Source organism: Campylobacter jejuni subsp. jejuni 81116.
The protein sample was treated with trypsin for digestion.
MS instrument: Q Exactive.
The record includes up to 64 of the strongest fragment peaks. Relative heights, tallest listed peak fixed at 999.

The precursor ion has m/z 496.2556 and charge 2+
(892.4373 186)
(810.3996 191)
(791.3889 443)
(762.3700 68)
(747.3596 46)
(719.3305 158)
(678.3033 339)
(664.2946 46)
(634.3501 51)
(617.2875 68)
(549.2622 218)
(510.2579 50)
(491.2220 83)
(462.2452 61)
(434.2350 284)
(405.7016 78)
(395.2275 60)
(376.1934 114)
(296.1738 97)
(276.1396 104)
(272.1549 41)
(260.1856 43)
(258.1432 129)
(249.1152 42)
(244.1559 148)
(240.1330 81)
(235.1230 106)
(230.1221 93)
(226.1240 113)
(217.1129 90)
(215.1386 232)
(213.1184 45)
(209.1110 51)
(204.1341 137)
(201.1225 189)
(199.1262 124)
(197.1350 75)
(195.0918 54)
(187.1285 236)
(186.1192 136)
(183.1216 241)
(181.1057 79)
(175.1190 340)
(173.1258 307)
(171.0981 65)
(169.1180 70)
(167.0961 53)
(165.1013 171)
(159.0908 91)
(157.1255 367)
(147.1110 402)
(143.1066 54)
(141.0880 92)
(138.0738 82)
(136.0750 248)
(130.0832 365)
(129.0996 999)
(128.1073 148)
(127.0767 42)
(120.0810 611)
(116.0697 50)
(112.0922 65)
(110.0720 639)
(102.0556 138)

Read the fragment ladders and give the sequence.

The 2+ precursor ion, m/z 496.2556, has neutral mass 990.497 Da.

y ladder, starting at 19.018 for water plus a proton, read from the C-terminus:
y1 175.1190: +156.1012 = R
y? 434.2350: +259.1160 = possibly K + M, or M + Q (order not shown)
y? 549.2622: +115.0272 = D
y? 678.3033: +129.0411 = E
y? 791.3889: +113.0856 = L/I
y? 892.4373: +101.0484 = T
Final y -> MH+: 99.07 = V

Result: VTLED[gap 259.1160]R, incomplete where a mass is shown. L stands for leucine or isoleucine, which have the same mass.

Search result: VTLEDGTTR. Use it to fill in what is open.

Gap 259.1160 -> GTT (259.117)
Total: 990.498 Da calculated, 990.497 Da from the precursor.

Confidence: near certain
Ion assignments:
m/z 175.12: y1
m/z 434.24: y4
m/z 549.26: y5
m/z 678.30: y6
m/z 791.39: y7
m/z 892.44: y8
m/z 201.12: b2
m/z 209.11: y4-17^2
m/z 173.13: a2
m/z 102.06: E immonium